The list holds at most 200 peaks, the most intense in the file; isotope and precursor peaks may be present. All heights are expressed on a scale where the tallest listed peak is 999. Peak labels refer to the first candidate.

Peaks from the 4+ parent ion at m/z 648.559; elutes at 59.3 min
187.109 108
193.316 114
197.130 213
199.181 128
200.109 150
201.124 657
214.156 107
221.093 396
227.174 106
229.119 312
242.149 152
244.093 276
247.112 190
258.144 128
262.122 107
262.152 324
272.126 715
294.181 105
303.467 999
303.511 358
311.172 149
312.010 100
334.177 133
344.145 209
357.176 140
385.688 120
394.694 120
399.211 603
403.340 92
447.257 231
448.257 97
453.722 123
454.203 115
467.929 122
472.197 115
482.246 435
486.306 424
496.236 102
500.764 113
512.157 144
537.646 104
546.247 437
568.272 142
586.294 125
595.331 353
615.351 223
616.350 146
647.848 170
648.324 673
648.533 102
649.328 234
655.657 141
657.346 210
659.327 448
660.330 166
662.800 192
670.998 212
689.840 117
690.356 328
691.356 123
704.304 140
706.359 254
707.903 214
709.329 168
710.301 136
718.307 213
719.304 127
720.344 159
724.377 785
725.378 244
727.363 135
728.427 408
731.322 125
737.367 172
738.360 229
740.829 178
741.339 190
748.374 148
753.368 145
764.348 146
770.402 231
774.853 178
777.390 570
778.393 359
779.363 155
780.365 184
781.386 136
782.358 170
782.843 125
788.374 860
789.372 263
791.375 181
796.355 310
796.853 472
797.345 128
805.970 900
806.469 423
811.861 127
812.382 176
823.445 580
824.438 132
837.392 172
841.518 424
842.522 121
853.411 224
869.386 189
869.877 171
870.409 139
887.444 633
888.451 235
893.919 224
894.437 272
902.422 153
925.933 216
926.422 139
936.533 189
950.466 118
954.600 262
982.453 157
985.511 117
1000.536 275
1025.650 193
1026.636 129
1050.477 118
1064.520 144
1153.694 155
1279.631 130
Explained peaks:
- y3(2+), 200.11
- y2, 262.15
- b3, 272.13
- y8(3+), 334.18
- int. DLD, 344.15
- int. LDQ, 357.18
- y6-18(2+), 385.69
- y6(2+), 394.69
- y3, 399.21
- int. PNNQ, 454.20
- y4-64, 482.25
- y8(2+), 500.76
- y4, 546.25
- y5-64, 595.33
- y5, 659.33
- y5 M+1, 660.33
- y6-64, 724.38
- y6-64 M+1, 725.38
- y12(2+), 727.36
- y6, 788.37
- y6 M+1, 789.37
- y20(3+), 812.38
- y7-64, 823.45
- y14(2+), 869.39
- y7-17, 870.41
- y7, 887.44
- y7 M+1, 888.45
- y15-64(2+), 893.92
- y15(2+), 925.93
- y8-64, 936.53
- y16-64(2+), 950.47
- y16(2+), 982.45
- y8, 1000.54
Interpretation: GVDLDQLLDMPNNQLVELM(ox)HSR and a potassium ion in place of a proton (+37.956 Da), position not fixed by the fragments [probable]
Neutral mass: 2590.207 Da

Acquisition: This one is from Drosophila melanogaster. Sample details: material: cultured cells; medium: Schneider's Drosophila medium; time: 48 h. Enzyme: trypsin. Acquisition: HCD on Q Exactive HF.